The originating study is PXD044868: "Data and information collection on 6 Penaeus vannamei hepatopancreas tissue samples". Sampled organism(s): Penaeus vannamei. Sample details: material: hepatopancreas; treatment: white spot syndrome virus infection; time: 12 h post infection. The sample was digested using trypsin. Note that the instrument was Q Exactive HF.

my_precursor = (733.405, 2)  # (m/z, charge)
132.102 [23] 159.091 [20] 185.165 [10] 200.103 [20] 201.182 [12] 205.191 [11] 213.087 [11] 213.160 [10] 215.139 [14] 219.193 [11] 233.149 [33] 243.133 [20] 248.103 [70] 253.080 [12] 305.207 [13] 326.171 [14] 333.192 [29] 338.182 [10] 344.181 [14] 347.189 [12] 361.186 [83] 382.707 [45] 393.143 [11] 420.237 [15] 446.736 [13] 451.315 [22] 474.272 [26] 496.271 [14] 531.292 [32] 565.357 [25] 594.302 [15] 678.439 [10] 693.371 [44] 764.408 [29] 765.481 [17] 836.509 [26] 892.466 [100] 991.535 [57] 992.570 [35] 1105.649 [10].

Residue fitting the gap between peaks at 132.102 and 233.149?
A residue mass of 101.048, that of threonine (T), matches the observed gap of 101.047.

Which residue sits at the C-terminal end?
L/I, that is, leucine or isoleucine.

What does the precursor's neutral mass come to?
1464.795 Da, found by subtracting 1.00728 from the m/z and multiplying the difference by 2.

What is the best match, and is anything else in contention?
[iTRAQ8plex]-DSSVAQVIETL
How sure: 99%

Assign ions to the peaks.
892.466 [b6+]; 991.535 [b7+]; 693.371 [b4+]; 233.149 [y2+]; 764.408 [b5+]; 132.102 [y1+]; 420.237 [b1+]; 594.302 [b3+]; 344.181 [y3-H2O+]; 215.139 [y2-H2O+]

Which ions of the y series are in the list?
y1 and y2.

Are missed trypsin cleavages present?
The peptide contains none.

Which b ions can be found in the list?
b1, b3, b4, b5, b6 and b7.

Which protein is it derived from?
Putative 26S proteasome non-ATPase regulatory subunit 11-like (C7M84_013943, A0A423SUQ5), residues 586 to 596.